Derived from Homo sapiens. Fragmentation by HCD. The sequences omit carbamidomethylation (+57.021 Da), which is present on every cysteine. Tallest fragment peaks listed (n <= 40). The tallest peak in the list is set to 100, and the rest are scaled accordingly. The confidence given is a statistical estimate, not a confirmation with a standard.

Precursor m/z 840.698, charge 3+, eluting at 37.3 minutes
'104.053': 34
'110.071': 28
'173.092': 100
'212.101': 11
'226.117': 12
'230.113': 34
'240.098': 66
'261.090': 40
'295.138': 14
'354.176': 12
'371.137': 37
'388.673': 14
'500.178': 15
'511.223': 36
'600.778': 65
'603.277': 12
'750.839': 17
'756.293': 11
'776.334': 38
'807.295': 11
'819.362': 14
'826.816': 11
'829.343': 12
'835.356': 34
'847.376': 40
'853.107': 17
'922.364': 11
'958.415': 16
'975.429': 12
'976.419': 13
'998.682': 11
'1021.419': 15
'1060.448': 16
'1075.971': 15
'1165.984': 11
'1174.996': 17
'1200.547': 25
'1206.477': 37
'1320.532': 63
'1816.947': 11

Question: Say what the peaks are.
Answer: 173.092 y2 | 230.113 y3 | 511.223 y6 | 776.334 y8 | 388.673 y8^2 | 847.376 y9 | 975.429 y10 | 1200.547 y12 | 600.778 y12^2 | 240.098 b2 | 371.137 b3 | 500.178 b4 | 756.293 b6 | 1021.419 b8 | 1206.477 b10 | 1320.532 b11 | 958.415 y10-NH3 | 1165.984 b21-NH3^2 | 212.101 a2 | 226.117 internal PQ | 261.090 internal ME | 354.176 internal PQQ | 104.053 immonium M | 110.071 immonium H

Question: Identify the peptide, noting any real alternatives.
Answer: [Gln->pyro-Glu]-QQMEQQQHGQNPQQAHQHSGGPG - 99%